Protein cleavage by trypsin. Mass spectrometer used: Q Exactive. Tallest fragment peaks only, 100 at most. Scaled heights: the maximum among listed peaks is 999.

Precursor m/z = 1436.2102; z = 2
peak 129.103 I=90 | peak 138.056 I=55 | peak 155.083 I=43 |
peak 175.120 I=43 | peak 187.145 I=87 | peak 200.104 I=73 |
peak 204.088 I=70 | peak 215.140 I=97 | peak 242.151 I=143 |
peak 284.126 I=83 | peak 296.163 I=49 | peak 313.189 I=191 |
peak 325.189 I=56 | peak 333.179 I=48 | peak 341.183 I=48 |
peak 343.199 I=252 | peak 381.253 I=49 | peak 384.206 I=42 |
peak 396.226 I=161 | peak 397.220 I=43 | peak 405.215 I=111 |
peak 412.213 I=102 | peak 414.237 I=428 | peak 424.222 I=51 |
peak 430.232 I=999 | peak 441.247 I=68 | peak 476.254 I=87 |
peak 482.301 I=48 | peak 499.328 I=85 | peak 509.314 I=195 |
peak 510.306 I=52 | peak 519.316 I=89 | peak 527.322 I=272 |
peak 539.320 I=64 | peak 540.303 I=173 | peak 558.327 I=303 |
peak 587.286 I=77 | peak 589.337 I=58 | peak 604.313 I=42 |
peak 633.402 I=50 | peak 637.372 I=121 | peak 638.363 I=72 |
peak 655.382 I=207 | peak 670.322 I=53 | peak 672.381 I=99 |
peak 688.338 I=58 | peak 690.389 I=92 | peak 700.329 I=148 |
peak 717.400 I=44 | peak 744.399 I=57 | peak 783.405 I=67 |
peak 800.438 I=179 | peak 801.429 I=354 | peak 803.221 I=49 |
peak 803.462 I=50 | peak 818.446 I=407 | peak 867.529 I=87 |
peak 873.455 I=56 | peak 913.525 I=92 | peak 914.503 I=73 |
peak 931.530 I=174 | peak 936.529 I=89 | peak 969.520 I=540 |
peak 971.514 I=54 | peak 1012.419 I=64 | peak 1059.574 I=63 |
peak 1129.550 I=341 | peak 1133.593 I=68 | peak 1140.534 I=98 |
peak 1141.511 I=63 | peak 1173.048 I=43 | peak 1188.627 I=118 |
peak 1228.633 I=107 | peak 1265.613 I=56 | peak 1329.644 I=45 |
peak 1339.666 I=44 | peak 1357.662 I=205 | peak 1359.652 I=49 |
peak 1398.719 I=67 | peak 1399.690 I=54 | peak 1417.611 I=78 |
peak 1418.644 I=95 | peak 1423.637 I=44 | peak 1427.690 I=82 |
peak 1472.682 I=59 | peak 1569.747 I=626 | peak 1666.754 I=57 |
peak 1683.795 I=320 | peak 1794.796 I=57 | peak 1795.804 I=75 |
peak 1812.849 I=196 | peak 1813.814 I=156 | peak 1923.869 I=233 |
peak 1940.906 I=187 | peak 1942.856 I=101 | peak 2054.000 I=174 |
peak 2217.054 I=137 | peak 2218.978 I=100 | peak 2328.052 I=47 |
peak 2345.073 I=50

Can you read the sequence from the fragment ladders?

The neutral mass is 2870.406 Da for the 2+ precursor at m/z 1436.2102.

y series | from C-terminus | start H2O + H+ (19.018):
y ion 333.179: +314.161 = possibly K + W (order not shown)
y ion 430.232: +97.053 = P
y ion 558.327: +128.095 = K
y ion 744.399: +186.072 = W
y ion 801.429: +57.030 = G
y ion 969.520: +168.091 = possibly A + P (order not shown)
y ion 1129.550: +160.030 = C(+57.02)
y ion 1228.633: +99.083 = V
y ion 1357.662: +129.029 = E
y ion 1472.682: +115.020 = D
y ion 1569.747: +97.065 = P
y ion 1683.795: +114.048 = N
y ion 1812.849: +129.054 = E
y ion 1940.906: +128.057 = Q
y ion 2217.054: +276.148 = possibly L/I + Y (order not shown)
From the final y ion to the full peptide (MH+): 654.36 = a gap that this step does not resolve

The b series is read from the N-terminus and starts from a proton (1.007):
b2 215.140: +214.133 = possibly L/I + T (order not shown)
b3 343.199: +128.059 = Q
b4 414.237: +71.038 = A
b5 527.322: +113.085 = L/I
b6 655.382: +128.060 = Q
b7 818.446: +163.064 = Y
b8 931.530: +113.084 = L/I
b10 1188.627: +257.097 = possibly A + W, or C(+57.02) + P, or E + Q (order not shown)

Reading, N- to C-terminus: [214.133]QALQYLQENPDEVC[Carbamidomethyl][168.091]GWKP[314.161] (unresolved stretches are given as masses). Read L as L or I.

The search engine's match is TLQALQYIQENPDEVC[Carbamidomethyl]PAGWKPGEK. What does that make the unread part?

214.133 Da is TL, whose residues add up to 214.132.
168.091 Da is PA, whose residues add up to 168.090.
314.161 Da is GEK, whose residues add up to 314.159.
The whole peptide comes to 2870.391 Da, against 2870.406 measured.

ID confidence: near certain, 99%
Explained peaks:
y1-H2O	129.103
int(PG)	155.083
a2	187.145
int(QA)	200.104
b2	215.140
int(LQ)	242.151
int(PGE)	284.126
int(LQA)	313.189
b3-H2O	325.189
y3	333.179
b3	343.199
b4-H2O	396.226
int(LQY)	405.215
b4	414.237
y4	430.232
int(QALQ)	441.247
int(ALQY)	476.254
a5	499.328
b5-H2O	509.314
b5	527.322
y5	558.327
b6-H2O	637.372
b6	655.382
y12-H2O++	670.322
y6	744.399
b7-H2O	800.438
y7	801.429
b7	818.446
b8-H2O	913.525
b8-NH3	914.503
b8	931.530
y9	969.520
y10	1129.550
y20++	1173.048
b10	1188.627
y11	1228.633
y12-H2O	1339.666
y12	1357.662
precursor-NH3++	1427.690
y13	1472.682
y14	1569.747
y15-NH3	1666.754
y15	1683.795
y16-NH3	1795.804
y16	1812.849
y17-NH3	1923.869
y17	1940.906
y19	2217.054
y20-NH3	2328.052